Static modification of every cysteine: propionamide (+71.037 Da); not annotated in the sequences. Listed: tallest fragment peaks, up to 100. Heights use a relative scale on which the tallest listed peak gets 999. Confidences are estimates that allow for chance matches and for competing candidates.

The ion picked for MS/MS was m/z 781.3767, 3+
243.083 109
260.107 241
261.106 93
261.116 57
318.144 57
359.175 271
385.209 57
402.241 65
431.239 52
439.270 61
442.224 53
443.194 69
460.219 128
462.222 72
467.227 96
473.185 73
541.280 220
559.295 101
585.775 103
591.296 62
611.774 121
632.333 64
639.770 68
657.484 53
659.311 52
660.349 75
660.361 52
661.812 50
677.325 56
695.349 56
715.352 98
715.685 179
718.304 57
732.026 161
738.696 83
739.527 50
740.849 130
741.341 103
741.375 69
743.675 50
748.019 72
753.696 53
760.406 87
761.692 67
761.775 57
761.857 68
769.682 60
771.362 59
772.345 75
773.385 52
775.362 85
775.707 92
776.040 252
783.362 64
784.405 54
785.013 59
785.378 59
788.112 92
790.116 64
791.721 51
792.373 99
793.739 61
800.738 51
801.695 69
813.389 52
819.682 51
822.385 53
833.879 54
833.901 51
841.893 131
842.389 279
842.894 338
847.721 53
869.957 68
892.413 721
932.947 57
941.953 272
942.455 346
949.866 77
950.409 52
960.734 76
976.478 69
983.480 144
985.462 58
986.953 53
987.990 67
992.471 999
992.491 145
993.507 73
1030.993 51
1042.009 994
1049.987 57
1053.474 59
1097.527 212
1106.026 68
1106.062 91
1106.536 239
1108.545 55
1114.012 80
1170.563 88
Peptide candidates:
* MQVTVTTTYFGHSEQISQER, near certain, 99%
Mass error: +3.2 ppm
Matched intensity: 51%
Bonds covered: 12 of 19
Taxon: Homo sapiens
Specificity: one end was not made by the enzyme
Fragment assignments: 992.471 [y17 2+], 1042.009 [y18 2+], 892.413 [y15 2+], 942.455 [y16 2+ iso1], 941.953 [y16 2+], 359.175 [b3], 260.107 [b2], 541.280 [b5-H2O], 1097.527 [y19-NH3 2+], 983.480 [y17-H2O 2+], 841.893 [y14 2+], 740.849 [y12 2+], 460.219 [b4], 243.083 [b2-NH3], 585.775 [y10 2+], 559.295 [b5], 775.707 [parent-NH3 3+], 1170.563 [y10], 760.406 [y6], 775.362 [parent-H2O 3+], 660.349 [b6], 443.194 [b4-NH3], 976.478 [y8], 1106.026 [y19 2+], 783.362 [b14-NH3 2+], 632.333 [y5], 932.947 [y16-H2O 2+], 659.311 [y11 2+]

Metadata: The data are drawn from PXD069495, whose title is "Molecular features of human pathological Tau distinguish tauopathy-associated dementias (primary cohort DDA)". The sample material stems from Homo sapiens. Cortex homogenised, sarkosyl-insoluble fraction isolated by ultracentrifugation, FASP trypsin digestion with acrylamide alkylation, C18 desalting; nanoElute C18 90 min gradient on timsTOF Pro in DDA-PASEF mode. Sample conditions: material: cerebral cortex; clinical group: chronic traumatic encephalopathy; extract: sarkosyl-insoluble fraction. The digest was prepared with trypsin. Instrument of acquisition: timsTOF Pro.